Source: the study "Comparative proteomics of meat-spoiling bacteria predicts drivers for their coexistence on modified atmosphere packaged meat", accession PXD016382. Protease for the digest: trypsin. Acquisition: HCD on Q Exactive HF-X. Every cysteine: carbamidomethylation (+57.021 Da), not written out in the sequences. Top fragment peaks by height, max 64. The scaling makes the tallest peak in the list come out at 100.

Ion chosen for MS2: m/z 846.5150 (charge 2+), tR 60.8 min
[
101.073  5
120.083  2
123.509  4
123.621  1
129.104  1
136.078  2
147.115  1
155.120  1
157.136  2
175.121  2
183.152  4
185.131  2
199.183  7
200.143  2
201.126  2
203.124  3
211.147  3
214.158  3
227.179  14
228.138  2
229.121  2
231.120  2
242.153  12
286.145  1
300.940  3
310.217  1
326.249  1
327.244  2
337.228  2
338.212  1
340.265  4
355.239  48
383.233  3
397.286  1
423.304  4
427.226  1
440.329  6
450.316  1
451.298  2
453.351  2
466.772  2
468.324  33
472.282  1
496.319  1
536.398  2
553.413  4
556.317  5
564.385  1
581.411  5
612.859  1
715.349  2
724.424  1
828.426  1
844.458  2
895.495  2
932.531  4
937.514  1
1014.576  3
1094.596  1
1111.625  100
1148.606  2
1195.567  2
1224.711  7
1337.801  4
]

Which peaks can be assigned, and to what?
175.121 = y1 +R | 844.458 = y7 | 1014.576 = y9 +GL | 1111.625 = y10 +P | 556.317 = y10++ | 1224.711 = y11 +I | 612.859 = y11++ | 1337.801 = y12 +L | 227.179 = b2 +IL | 355.239 = b3 +Q | 468.324 = b4 +L | 581.411 = b5 +I | 1094.596 = y10-NH3 | 724.424 = y13-H2O++ | 337.228 = b3-H2O | 338.212 = b3-NH3 | 450.316 = b4-H2O | 451.298 = b4-NH3 | 564.385 = b5-NH3 | 199.183 = a2 | 327.244 = a3 | 440.329 = a4 | 553.413 = a5 | 183.152 = int. IP-CO | 211.147 = int. IP | 214.158 = int. LQ-CO | 242.153 = int. LQ | 101.073 = Imm-Q

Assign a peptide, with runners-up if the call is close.
ILQLIPGLEQAEIVR
ID confidence: 99%

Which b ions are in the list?
b2, b3, b4 and b5.